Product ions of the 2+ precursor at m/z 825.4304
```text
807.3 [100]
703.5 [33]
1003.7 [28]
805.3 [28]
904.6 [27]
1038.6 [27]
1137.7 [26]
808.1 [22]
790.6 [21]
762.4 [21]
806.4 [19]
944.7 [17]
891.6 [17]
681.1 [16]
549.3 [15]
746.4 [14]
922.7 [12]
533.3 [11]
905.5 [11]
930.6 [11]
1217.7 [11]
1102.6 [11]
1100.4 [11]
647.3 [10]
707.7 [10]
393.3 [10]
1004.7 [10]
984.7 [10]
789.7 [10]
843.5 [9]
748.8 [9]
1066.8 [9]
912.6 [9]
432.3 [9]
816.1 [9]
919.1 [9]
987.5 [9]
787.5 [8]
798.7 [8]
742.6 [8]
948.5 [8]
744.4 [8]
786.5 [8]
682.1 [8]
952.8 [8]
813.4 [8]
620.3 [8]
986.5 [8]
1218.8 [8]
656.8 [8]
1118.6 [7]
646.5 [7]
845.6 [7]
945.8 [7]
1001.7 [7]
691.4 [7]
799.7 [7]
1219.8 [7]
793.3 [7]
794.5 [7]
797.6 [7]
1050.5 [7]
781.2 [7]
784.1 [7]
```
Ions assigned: 393.3 = y(3) +FAR, 549.3 = y(5) +GV, 620.3 = y(6) +A, 691.4 = y(7) +A, 805.3 = y(8) +N, 904.6 = y(9) +V, 1003.7 = y(10) +V, 1102.6 = y(11) +V, 1217.7 = y(12) +D, 647.3 = b(6), 746.4 = b(7) +V, 845.6 = b(8) +V, 986.5 = y(10)-NH3, 905.5 = y(9) isotope, 1004.7 = y(10) isotope, 1218.8 = y(12) isotope
First choice: FEGVDVVVNAAGVFAR (confidence 99%)
Mass error: -6.7 ppm | Intensity explained: 25% | Backbone bonds with an ion: 9 of 15 | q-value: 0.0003 | Protein match: Uncharacterized protein (CHLRE_14g610501v5, A0A2K3CX72) | Protein's organism: Chlamydomonas reinhardtii | Precursor neutral mass: 1648.846 Da | Residues the ladder does not order: F1-V4, G12-V13, F14-R16

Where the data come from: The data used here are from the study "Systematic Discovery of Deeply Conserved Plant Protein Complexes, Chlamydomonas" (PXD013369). The sample material stems from Chlamydomonas reinhardtii. The sample: run type: fraction series; strain: UTEX 2337 (cell wall-less); material: whole cells; extract: nuclear extract (CelLytic PN kit); method: size exclusion fractionation (BioSep-SEC-s4000), Orbitrap Fusion; fraction: 34. Enzyme used for proteolysis: trypsin. Fragments were measured at unit resolution, so match them within 0.5 m/z.